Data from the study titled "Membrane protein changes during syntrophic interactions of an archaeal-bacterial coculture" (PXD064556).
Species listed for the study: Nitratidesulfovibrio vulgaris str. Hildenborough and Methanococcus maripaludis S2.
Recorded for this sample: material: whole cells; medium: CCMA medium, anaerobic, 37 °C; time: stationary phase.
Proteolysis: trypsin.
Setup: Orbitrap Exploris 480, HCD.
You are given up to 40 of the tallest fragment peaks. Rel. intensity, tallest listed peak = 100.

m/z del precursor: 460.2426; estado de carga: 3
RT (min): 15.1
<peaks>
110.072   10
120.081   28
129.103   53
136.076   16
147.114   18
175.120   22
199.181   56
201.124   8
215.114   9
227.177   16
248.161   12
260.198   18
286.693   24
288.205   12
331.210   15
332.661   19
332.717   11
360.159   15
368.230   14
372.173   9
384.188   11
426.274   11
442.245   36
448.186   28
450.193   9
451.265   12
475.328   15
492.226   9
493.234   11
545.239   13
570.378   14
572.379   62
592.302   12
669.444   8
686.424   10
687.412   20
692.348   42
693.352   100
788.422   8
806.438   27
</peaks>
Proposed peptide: GKDM[+15.9949]PFDPSKIK - very high
Molecular formula: C61H99N15O19S; Precursor error: +7.0 ppm; Share of listed intensity explained: 37%; Cleavages seen: 7 of 11
Fragment matches:
120.081	imm F
129.103	y_1-H2O
147.114	y_1
260.198	y_2
286.693	y_5++
360.159	internal PFD
384.188	b_4-CH4SO
426.274	internal PSKI
448.186	b_4
475.328	y_4
545.239	b_5
572.379	y_5
687.412	y_6